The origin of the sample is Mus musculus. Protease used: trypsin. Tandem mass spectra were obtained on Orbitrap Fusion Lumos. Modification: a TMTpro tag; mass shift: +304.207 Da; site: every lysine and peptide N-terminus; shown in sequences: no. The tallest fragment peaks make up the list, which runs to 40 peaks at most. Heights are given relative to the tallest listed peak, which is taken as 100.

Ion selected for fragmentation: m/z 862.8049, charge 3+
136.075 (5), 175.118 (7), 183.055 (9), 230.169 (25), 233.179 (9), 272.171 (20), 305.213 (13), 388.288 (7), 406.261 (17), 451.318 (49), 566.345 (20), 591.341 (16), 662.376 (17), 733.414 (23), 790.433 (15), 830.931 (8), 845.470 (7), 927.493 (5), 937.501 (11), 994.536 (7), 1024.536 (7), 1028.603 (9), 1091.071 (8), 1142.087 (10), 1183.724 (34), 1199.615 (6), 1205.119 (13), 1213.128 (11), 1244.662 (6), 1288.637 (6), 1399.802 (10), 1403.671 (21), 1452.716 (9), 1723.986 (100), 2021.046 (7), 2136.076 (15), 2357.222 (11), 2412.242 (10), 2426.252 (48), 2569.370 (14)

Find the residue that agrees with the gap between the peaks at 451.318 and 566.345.
The distance between the peaks is 115.027, which fits the residue mass of asparagine (N) with deamidation, 115.027.

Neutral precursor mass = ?
Take the m/z, subtract 1.00728, multiply what remains by 3, and you get 2585.393 Da.

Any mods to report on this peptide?
Yes. On the peptide: deamidation on N15.

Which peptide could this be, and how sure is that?
TGQAAGFSYTDANKN(deam)K (almost certain, 99%)

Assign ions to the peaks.
imm. Y (136.075), whole tag (305.213), b1+ (406.261), y1+ (451.318), y2+ (566.345), b3+ (591.341), b4+ (662.376), b5+ (733.414), b6+ (790.433), y11++ (927.493), b7+ (937.501), b8+ (1024.536), y15++ (1091.071), y5+ (1183.724), b10+ (1288.637), y7+ (1399.802), b11+ (1403.671), b14+ (2021.046), b15+ (2136.076)

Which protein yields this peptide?
Cytochrome c, somatic (Cycs, P62897), residues 41 to 56.

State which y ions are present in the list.
y1, y2, y5, y7, y11 and y15.

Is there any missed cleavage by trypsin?
Cleavage did not occur after K14; the total is 1.

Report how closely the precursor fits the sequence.
The expected m/z is 862.8042, making the error +0.8 ppm.